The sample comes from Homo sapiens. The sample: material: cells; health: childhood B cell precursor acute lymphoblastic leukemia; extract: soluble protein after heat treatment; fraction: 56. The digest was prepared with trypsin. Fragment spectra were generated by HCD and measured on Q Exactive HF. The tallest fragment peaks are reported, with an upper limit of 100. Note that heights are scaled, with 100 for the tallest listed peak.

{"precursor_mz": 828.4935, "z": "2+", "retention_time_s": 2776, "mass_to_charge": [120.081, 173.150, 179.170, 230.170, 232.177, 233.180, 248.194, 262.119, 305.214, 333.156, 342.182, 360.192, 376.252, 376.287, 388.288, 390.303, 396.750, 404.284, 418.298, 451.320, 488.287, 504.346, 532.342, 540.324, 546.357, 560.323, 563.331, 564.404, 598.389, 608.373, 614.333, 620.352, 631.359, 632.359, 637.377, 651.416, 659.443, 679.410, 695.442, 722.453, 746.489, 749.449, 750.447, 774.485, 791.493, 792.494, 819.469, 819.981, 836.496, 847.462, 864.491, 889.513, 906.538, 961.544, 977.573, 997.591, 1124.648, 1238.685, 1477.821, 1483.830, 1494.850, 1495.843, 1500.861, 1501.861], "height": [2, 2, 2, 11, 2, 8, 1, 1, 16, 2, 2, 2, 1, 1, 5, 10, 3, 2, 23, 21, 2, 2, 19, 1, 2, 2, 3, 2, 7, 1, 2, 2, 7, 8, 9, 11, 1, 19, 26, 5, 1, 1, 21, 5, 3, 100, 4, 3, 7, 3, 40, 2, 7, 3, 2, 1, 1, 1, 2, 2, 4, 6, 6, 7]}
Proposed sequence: (+304.21)-LNFANPPFK(+304.21)
Estimated confidence: 0.99
Other candidates: none found
PTMs: a TMTpro tag on the N-terminus and a TMTpro tag on K9
Formula: C67[13C]14H124N14[15N]4O18
Bond coverage: 8 of 8
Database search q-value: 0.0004
Observed mass: 1654.972 Da
Ions assigned:
ion	m/z
y(1)	451.320
y(2)	598.389
y(3)	695.442
y(4)	792.494
y(4)(2+)	396.750
y(5)	906.538
y(6)	977.573
y(7)	1124.648
y(8)	1238.685
b(1)	418.298
b(2)	532.342
b(3)	679.410
b(4)	750.447
b(5)	864.491
b(6)	961.544
y(4)-H2O	774.485
y(5)-NH3	889.513
b(5)-NH3	847.462
a(1)	390.303
a(2)	504.346
a(3)	651.416
a(4)	722.453
a(5)	836.496
precursor-NH3(2+)	819.981
int NF	262.119
int NFA	333.156
int PPF	342.182
immonium F	120.081
tag ion	305.214